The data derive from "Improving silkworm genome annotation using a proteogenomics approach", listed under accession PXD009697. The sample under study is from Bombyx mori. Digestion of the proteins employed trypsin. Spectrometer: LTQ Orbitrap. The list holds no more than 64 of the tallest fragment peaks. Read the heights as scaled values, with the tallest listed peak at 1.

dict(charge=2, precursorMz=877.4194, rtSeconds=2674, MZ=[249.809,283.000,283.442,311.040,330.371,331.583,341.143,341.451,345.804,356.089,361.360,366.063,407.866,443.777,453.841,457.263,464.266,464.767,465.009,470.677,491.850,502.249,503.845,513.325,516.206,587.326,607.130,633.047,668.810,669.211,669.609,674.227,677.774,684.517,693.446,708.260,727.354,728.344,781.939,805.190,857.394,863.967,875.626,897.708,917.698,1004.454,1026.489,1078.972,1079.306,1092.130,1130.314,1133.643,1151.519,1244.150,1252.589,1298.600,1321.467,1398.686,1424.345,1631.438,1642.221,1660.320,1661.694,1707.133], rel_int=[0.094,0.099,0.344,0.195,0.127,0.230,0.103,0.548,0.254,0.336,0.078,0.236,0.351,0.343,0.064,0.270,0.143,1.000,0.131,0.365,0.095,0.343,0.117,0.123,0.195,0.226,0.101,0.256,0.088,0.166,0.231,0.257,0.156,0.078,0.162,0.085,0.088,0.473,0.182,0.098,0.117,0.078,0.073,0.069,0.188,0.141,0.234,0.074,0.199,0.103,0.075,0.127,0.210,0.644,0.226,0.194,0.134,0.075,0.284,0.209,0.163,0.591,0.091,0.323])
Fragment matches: 502.249 [y4]; 728.344 [y6 +PQ[Deamidated]]; 1004.454 [y8 +EF]; 1151.519 [y9 +F]; 1298.600 [y10 +F]; 1026.489 [b8]; 1252.589 [b10 +PQ[Deamidated]]; 857.394 [y7-H2O]
ID: VQEVFFEFPQ[Deamidated]PEQ[Deamidated]K (prob. 65%)
Observed mass: 1752.824 Da